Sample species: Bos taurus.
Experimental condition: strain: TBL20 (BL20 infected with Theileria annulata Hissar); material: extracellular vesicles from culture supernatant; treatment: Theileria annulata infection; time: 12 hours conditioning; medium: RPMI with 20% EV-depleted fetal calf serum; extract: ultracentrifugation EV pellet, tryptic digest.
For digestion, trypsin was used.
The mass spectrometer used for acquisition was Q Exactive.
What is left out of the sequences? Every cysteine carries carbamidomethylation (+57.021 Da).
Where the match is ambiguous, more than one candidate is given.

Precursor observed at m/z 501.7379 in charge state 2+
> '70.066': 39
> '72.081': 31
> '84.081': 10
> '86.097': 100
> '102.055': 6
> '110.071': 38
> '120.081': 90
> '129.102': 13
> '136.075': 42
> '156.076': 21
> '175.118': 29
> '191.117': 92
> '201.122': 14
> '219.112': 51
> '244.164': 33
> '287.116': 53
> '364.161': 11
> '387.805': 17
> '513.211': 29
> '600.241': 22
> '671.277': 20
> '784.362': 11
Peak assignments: P immonium at 70.066 | L/I immonium at 86.097 | E immonium at 102.055 | H immonium at 110.071 | F immonium at 120.081 | a2 at 191.117 | b2 at 219.112 | y2 at 287.116 | internal-PEH at 364.161 | y4 at 513.211 | y5 at 600.241 | y6 at 671.277 | y7 at 784.362
Sequence: AFLASPEHM
Assignment confidence: 0.99
PTMs: none; Molecular formula: C45H67N11O13S; Matched intensity: 73%; Cleavages seen: 5 of 8; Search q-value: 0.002; Source protein: Glutathione S-transferase P (GSTP1, P28801); Location: 192-200; Species: Bos taurus; Peptide ends: one end was not made by the enzyme; Order taken from the database: A1-F2, P6-E7, H8-M9